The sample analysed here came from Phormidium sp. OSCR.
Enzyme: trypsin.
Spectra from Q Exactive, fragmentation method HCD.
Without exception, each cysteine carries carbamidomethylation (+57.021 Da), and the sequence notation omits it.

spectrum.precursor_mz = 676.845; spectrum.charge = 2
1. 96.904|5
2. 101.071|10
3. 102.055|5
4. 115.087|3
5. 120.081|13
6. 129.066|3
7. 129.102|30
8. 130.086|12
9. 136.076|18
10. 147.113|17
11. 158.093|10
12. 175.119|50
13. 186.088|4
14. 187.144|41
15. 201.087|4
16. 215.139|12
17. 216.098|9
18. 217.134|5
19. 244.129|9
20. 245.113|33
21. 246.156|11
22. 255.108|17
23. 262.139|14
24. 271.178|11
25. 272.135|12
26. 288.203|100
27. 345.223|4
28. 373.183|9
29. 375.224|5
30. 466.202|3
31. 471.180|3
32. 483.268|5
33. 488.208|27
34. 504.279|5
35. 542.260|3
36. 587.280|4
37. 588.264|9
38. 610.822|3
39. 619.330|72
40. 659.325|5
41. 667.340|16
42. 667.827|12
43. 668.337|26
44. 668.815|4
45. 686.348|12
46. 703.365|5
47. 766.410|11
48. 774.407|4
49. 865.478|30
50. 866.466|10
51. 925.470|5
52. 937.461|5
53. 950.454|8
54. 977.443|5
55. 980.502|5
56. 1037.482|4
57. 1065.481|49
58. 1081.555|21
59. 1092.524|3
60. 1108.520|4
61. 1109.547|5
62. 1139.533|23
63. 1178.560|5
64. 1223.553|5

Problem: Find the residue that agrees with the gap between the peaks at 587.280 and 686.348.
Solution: A residue mass of 99.068, that of valine (V), matches the observed gap of 99.068.

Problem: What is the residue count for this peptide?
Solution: Its length is 11 residues.

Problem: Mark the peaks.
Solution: 175.119 y1+ +R, 288.203 y2+ +I, 504.279 y4+ +SE, 667.340 y5+ +Y, 766.410 y6+ +V, 865.478 y7+ +V, 980.502 y8+ +D, 1081.555 y9+ +T, 619.330 y10++ +R, 272.135 b2+ +DR, 373.183 b3+ +T, 488.208 b4+ +D, 587.280 b5+ +V, 686.348 b6+ +V, 1065.481 b9+ +YSE, 1178.560 b10+ +I, 158.093 y1-NH3+, 271.178 y2-NH3+, 610.822 y10-NH3++, 255.108 b2-NH3+, 471.180 b4-NH3+, 1037.482 a9+, 668.337 precursor-NH3++, 102.055 immonium E, 136.076 immonium Y

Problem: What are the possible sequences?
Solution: DRTDVVYSEIR, 0.99

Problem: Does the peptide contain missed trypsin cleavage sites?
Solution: Yes, 1: after R2.

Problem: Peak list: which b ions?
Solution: b2, b3, b4, b5, b6, b9 and b10.

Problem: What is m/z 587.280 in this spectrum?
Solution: For m/z 587.280, the assignment is b5+: the first 5 residues (DRTDV), charge 1+.